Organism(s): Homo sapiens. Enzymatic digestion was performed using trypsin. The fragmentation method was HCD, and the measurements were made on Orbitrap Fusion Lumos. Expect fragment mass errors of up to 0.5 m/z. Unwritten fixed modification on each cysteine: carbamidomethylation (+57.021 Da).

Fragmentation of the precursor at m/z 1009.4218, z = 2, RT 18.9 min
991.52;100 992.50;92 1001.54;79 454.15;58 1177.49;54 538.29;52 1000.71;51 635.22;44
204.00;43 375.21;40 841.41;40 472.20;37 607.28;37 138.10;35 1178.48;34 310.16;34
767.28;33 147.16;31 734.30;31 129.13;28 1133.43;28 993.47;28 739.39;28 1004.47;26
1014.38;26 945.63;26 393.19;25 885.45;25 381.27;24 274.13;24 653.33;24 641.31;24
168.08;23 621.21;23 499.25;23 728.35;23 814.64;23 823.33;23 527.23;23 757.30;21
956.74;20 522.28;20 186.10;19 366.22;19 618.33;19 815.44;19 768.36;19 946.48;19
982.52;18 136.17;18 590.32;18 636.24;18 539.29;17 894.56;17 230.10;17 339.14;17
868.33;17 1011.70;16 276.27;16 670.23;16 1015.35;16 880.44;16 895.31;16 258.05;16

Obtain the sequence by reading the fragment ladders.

For precursor m/z 1009.4218 and charge 2+: neutral mass 2016.829 Da.

Stepping through the y ions from the C-terminus, beginning from water plus a proton (19.018):
y1 147.16: +128.14 = K/Q
y2 310.16: +163.00 = Y
y3 381.27: +71.11 = A
y5 670.23: +288.96 = tentatively C(+57.02) + E, order unknown
y6 757.30: +87.07 = S
y7 885.45: +128.15 = K/Q
y8 1014.38: +128.93 = E
y9 1177.49: +163.11 = Y
From the last y ion to the whole peptide (MH+): 840.35 = a stretch that the mass alone does not identify

Take a proton (1.007) as the start and read the b series from the N-terminus:
b 129.13: +128.12 = tentatively K/Q, or A + G, order unknown
b 230.10: +100.97 = T
b 527.23: +297.13 = tentatively C(+57.02) + H, order unknown
b 641.31: +114.08 = N
b 728.35: +87.04 = S
b 841.41: +113.06 = L/I
b 1004.47: +163.06 = Y
b 1133.43: +128.96 = E

Sequence with mass gaps: <128.12>T<297.13>NSLYE(K/Q)S<288.96>AY(K/Q). L stands for leucine or isoleucine, which have the same mass.

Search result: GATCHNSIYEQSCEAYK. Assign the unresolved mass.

GA weighs 128.059, for the gap of 128.12.
C[Carbamidomethyl]H weighs 297.090, for the gap of 297.13.
C[Carbamidomethyl]E weighs 289.073, for the gap of 288.96.
The peptide's calculated mass is 2016.831 Da.

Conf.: 0.99
Labelled peaks:
- b2, 129.13
- Imm-Y, 136.17
- y1, 147.16
- b3, 230.10
- y2, 310.16
- y3, 381.27
- a5, 499.25
- b5, 527.23
- b6, 641.31
- y5-NH3, 653.33
- y5, 670.23
- b7, 728.35
- y6, 757.30
- b8-H2O, 823.33
- b8, 841.41
- y7-NH3, 868.33
- y7, 885.45
- y15 2+, 945.63
- parent-H2O 2+, 1000.71
- b9, 1004.47
- y8, 1014.38
- y8 isotope, 1015.35
- b10, 1133.43
- y9, 1177.49
- y9 isotope, 1178.48